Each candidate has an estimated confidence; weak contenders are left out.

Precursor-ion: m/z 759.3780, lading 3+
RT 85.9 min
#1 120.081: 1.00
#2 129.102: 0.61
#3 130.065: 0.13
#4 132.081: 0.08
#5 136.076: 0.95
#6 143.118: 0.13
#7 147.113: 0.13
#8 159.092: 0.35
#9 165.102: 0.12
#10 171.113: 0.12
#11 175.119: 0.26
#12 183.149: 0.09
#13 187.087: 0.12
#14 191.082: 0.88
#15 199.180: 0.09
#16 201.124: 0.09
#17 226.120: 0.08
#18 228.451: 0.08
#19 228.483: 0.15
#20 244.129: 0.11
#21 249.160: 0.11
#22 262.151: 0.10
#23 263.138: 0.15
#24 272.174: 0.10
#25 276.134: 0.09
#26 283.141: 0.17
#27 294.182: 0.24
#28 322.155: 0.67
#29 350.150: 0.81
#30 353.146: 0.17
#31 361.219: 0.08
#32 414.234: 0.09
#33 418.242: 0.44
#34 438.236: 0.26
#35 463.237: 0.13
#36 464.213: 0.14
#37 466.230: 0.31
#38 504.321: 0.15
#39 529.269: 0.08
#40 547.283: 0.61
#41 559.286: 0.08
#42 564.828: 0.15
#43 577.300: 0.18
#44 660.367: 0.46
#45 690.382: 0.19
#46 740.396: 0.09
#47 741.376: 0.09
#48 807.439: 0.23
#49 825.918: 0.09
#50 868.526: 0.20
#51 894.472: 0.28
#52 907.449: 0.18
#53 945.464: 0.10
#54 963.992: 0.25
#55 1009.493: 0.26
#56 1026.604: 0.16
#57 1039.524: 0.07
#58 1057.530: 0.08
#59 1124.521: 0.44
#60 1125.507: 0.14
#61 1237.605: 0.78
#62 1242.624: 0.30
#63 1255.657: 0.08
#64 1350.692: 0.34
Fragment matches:
- immonium F, 120.08
- immonium Y, 136.08
- immonium W, 159.09
- y1, 175.12
- DK internal, 244.13
- y2, 262.15
- a2, 322.16
- b2, 350.15
- y3, 361.22
- GDKI internal, 414.23
- y4, 418.24
- b3, 463.24
- YGDK internal, 464.21
- y5-18, 529.27
- y5, 547.28
- y6, 660.37
- y7, 807.44
- y15^2, 825.92
- y8, 894.47
- y16^2, 907.45
- y17^2, 963.99
- y9, 1009.49
- b8, 1039.52
- y10, 1124.52
- y11, 1237.61
- y12, 1350.69
Peptide: YWLYGDKILDDSFIEGVSR
P(correct): 99%
Chemical formula: C106H154N24O32
Calculated monoisotopic mass: 2275.1161 Da
Cleavages seen: 15 of 18
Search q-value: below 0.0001
Taxon: Homo sapiens
Observed mass: 2275.112 Da

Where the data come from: Material from Homo sapiens was analysed. Recorded for this sample: strain: HEK-293T; material: nuclear extract; extract: mNeonGreen-Trap immunoprecipitation. The digest was prepared with trypsin. Acquisition: HCD on Orbitrap Exploris 480.